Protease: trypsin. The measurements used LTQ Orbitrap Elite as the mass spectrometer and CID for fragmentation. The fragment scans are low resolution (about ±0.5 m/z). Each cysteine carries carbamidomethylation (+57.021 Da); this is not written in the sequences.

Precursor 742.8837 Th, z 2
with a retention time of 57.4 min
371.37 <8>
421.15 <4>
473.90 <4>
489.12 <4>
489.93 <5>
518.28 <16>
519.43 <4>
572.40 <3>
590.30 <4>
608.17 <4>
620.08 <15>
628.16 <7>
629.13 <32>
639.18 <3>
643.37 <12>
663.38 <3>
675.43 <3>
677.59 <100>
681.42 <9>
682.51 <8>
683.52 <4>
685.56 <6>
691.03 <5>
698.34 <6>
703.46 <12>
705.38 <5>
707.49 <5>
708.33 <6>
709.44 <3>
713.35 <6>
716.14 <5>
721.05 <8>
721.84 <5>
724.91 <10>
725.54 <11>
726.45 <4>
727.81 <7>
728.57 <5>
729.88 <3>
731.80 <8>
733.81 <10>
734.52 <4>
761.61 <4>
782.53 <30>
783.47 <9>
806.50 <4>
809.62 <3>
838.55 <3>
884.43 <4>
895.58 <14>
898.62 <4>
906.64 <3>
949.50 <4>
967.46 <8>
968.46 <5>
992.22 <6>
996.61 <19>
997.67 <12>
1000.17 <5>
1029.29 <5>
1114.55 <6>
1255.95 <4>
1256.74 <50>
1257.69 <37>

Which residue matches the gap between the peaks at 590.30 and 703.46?
Gap of 113.16 observed, consistent with residue mass 113.08 for leucine or isoleucine (L/I).

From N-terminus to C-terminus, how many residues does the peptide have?
Length: 12 residues.

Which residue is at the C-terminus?
R, that is, arginine.

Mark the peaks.
371.37 = y(3), 518.28 = y(4), 681.42 = y(5), 782.53 = y(6), 895.58 = y(7), 996.61 = y(8), 1256.74 = y(10), 629.13 = y(10)²⁺, 677.59 = y(11)²⁺, 590.30 = b(5), 703.46 = b(6), 967.46 = b(8), 1114.55 = b(9), 663.38 = y(5)-H2O, 620.08 = y(10)-H2O²⁺, 572.40 = b(5)-H2O, 949.50 = b(8)-H2O, 675.43 = a(6), 733.81 = precursor-H2O²⁺, 519.43 = y(4) 13C, 783.47 = y(6) 13C, 968.46 = b(8) 13C, 997.67 = y(8) 13C, 1257.69 = y(10) 13C

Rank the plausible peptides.
- MPPYTITYFPVR: 99%

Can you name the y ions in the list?
y3, y4, y5, y6, y7, y8, y10 and y11.

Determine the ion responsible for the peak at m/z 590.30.
m/z: 590.30 | Ion: b(5) | Description: the first 5 residues (MPPYT), charge 1+